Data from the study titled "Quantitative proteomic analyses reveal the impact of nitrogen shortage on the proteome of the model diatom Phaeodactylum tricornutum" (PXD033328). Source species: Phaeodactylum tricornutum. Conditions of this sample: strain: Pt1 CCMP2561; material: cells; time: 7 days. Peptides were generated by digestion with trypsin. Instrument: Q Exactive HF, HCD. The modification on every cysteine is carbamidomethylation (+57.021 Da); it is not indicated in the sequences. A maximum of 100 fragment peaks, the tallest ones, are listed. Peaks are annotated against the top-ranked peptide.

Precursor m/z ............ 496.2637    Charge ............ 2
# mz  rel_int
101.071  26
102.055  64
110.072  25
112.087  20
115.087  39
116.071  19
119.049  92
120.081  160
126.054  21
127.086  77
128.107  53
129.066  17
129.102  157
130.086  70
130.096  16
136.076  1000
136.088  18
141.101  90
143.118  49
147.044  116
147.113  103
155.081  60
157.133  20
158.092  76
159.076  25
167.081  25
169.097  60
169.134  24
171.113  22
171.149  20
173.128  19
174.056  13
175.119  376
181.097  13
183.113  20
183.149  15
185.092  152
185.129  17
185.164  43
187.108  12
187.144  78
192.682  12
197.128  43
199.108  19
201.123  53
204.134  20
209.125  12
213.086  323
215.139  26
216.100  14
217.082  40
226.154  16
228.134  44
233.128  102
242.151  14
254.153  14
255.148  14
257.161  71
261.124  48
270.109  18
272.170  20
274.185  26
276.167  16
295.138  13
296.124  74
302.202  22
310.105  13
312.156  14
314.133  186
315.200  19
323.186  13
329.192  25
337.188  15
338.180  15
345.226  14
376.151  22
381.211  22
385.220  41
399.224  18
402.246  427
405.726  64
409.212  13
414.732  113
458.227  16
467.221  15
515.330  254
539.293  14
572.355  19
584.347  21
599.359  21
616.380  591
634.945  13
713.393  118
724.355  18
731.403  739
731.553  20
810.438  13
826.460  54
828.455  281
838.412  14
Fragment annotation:
| m/z | ion |
|---|---|
| 175.119 | y1 |
| 274.185 | y2 |
| 345.226 | y3 |
| 402.246 | y4 |
| 515.330 | y5 |
| 616.380 | y6 |
| 731.403 | y7 |
| 828.455 | y8 |
| 414.732 | y8 2+ |
| 261.124 | b2 |
| 376.151 | b3 |
| 158.092 | y1-NH3 |
| 257.161 | y2-NH3 |
| 385.220 | y4-NH3 |
| 599.359 | y6-NH3 |
| 713.393 | y7-H2O |
| 810.438 | y8-H2O |
| 405.726 | y8-H2O 2+ |
| 233.128 | a2 |
| 101.071 | internal GA-CO |
| 129.066 | internal GA |
| 143.118 | internal LG-CO |
| 171.113 | internal LG |
| 185.092 | internal PD-CO |
| 187.144 | internal TL-CO |
| 197.128 | internal TL-H2O |
| 213.086 | internal PD |
| 215.139 | internal TL |
| 217.082 | internal DT |
| 228.134 | internal GAV |
| 242.151 | internal LGA |
| 296.124 | internal PDT-H2O |
| 314.133 | internal PDT |
| 112.087 | imm R-NH3 |
| 136.076 | imm Y |
Proposed peptide: YPDTLGAVR (prob. 0.99)
Monoisotopic mass: 990.5134 Da
Intensity explained: 72%
Cleavages seen: 8 of 8
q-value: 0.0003
From protein: acetylornithine transaminase (PHATRDRAFT_50577, B7GEJ6)
Position in protein: 393-401
Protein's organism: Phaeodactylum tricornutum
Observed mass: 990.513 Da